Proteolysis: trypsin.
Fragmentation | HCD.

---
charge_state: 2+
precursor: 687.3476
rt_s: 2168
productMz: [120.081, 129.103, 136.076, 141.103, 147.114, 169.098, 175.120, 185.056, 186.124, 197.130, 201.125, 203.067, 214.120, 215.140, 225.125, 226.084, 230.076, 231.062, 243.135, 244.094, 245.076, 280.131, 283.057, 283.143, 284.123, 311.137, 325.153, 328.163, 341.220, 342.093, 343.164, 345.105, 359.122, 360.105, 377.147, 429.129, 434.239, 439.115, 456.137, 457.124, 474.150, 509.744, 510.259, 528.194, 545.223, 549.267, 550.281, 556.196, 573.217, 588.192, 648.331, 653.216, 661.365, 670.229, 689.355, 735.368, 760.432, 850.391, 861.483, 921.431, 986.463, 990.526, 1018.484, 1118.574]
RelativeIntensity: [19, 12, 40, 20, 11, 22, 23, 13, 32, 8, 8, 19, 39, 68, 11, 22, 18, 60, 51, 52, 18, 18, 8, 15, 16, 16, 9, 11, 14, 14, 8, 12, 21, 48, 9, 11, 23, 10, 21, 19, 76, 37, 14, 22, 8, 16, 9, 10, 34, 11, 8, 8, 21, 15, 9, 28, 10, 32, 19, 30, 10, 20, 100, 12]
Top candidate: EILPADSVDSATR
Confidence in the match: 99%
Mods: none; Molecular formula: C57H96N16O23; Calculated mass: 1372.6834 Da; Precursor mass error: -2.0 ppm; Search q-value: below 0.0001; Observed mass: 1372.681 Da
Peak assignments: y1 (175.120); a2 (215.140); b2-H2O (225.125); b2 (243.135); PAD internal (284.123); y4 (434.239); y10(2+) (509.744); y5 (549.267); y6 (648.331); y7 (735.368); y8 (850.391); y9 (921.431); y10 (1018.484)
Likely also present: AAIQETVSATLNR (2+), giving y6 (661.365); y7 (760.432); y8 (861.483); y9 (990.526)